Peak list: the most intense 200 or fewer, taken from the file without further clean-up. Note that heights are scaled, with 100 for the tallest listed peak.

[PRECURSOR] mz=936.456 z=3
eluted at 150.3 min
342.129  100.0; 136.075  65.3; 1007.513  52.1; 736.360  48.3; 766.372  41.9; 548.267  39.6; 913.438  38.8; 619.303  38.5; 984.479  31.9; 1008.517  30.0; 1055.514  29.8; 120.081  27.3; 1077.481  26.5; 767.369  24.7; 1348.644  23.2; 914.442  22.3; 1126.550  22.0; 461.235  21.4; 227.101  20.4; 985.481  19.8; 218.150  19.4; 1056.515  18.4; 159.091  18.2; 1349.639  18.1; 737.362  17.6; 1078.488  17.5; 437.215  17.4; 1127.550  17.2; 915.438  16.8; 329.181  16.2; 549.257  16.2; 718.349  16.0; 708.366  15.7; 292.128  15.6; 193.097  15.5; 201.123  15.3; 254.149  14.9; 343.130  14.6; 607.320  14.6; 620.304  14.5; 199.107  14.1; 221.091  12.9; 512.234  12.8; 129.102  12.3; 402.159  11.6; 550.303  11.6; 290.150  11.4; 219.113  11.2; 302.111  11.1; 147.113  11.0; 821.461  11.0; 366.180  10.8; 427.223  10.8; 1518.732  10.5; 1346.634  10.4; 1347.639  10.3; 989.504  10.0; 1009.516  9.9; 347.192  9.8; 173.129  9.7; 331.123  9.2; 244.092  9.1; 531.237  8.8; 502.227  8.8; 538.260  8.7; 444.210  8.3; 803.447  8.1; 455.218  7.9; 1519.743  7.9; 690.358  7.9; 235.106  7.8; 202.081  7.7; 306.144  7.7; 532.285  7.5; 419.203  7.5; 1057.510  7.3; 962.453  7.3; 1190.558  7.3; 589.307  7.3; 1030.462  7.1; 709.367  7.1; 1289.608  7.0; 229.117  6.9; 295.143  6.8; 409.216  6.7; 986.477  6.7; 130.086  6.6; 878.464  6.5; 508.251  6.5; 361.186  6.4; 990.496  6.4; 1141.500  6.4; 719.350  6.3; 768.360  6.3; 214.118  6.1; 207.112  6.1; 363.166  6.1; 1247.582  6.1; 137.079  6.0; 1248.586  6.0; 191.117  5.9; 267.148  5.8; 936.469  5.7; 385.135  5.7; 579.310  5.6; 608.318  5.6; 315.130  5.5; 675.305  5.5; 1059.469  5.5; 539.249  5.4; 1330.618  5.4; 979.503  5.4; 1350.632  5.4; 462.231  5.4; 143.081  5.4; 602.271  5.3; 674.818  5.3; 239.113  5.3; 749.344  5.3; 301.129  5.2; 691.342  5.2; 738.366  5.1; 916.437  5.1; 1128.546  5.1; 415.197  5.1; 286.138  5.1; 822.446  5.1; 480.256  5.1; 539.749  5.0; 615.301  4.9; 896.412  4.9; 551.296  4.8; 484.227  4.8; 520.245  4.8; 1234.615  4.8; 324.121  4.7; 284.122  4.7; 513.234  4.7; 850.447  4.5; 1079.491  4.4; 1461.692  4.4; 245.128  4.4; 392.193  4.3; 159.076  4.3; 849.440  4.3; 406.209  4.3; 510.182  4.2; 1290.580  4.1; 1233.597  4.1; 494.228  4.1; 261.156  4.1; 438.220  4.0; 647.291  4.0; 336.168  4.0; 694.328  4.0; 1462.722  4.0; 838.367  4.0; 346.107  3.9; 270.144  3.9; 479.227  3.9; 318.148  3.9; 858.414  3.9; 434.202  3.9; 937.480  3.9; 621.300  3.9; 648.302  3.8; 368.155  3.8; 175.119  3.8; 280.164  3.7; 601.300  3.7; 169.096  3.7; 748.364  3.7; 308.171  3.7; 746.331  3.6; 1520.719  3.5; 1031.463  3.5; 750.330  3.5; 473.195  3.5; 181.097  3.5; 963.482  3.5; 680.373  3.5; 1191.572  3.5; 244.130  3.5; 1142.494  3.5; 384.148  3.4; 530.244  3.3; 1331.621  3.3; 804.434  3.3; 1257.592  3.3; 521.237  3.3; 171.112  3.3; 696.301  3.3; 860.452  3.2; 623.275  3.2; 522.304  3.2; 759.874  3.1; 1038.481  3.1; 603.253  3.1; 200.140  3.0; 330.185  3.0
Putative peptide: ASIPTHTLGEPEDIGYAAAFFASNEAK (confidence 99%)
Mods: none; Explained intensity: 69%; Bonds covered: 19 of 26; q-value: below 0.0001; Source protein: Probable short chain dehydrogenase (PMI3202, B4F158); Species: Proteus mirabilis
Marked peaks: {"120.081": "immonium F", "129.102": "y1-18", "130.086": "y1-17", "136.075": "immonium Y", "137.079": "immonium Y isotope", "143.081": "int(AA)", "147.113": "y1", "159.076": "b2", "171.112": "int(LG)", "181.097": "int(PT-18)", "191.117": "int(AF-28)", "193.097": "int(GY-28)", "199.107": "int(PT)", "200.140": "y2-18", "201.123": "y2-17", "202.081": "int(SN)", "207.112": "int(YA-28)", "214.118": "int(AAA)", "218.150": "y2", "219.113": "int(AF)", "221.091": "int(GY)", "227.101": "int(EP)", "229.117": "int(DI)", "235.106": "int(YA)", "239.113": "int(TH)", "244.092": "int(NE)", "254.149": "b3-18", "267.148": "int(FF-28)", "284.122": "int(GEP)", "286.138": "int(DIG)", "290.150": "int(AAF)", "292.128": "int(GYA)", "295.143": "int(FF)", "306.144": "int(YAA)", "315.130": "int(NEA)", "324.121": "int(PED-18)", "329.181": "y3-18", "330.185": "y3-18 isotope", "331.123": "int(SNE)", "336.168": "int(PTH)", "342.129": "int(PED)", "343.130": "int(PED) isotope", "347.192": "y3", "361.186": "int(AAAF)", "363.166": "int(GYAA)", "366.180": "int(AFF)", "402.159": "int(ASNE)", "409.216": "int(HTLG)", "437.215": "int(PTHT)", "438.220": "int(PTHT) isotope", "444.210": "y4-17", "461.235": "y4", "484.227": "y9-17^2", "512.234": "int(PEDIG)", "513.234": "int(PEDIG) isotope", "531.237": "y5-17", "548.267": "y5", "589.307": "b6-18", "602.271": "y6-17", "607.320": "b6", "608.318": "b6 isotope", "619.303": "y6", "620.304": "y6 isotope", "674.818": "b13^2", "680.373": "a7", "690.358": "b7-18", "708.366": "b7", "709.367": "b7 isotope", "748.364": "y7-18", "749.344": "y7-17", "759.874": "b15^2", "766.372": "y7", "767.369": "y7 isotope", "803.447": "b8-18", "878.464": "b9", "896.412": "y8-17", "913.438": "y8", "914.442": "y8 isotope", "915.438": "y8 2nd isotope", "916.437": "y8 3rd isotope", "984.479": "y9", "985.481": "y9 isotope", "986.477": "y9 2nd isotope", "989.504": "b10-18", "1007.513": "b10", "1008.517": "b10 isotope", "1009.516": "b10 2nd isotope", "1038.481": "y10-17", "1055.514": "y10", "1056.515": "y10 isotope", "1057.510": "y10 2nd isotope", "1126.550": "y11", "1127.550": "y11 isotope", "1128.546": "y11 2nd isotope", "1289.608": "y12", "1330.618": "b13-18", "1331.621": "b13-18 isotope", "1346.634": "y13", "1347.639": "y13 isotope", "1348.644": "b13", "1349.639": "b13 isotope", "1350.632": "b13 2nd isotope", "1518.732": "b15", "1519.743": "b15 isotope"}

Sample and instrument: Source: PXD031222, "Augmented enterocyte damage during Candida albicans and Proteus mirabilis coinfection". Species listed for the study: Candida albicans and Proteus mirabilis HI4320. Peptides were produced with trypsin as the protease. For these measurements the instrument was Q Exactive HF.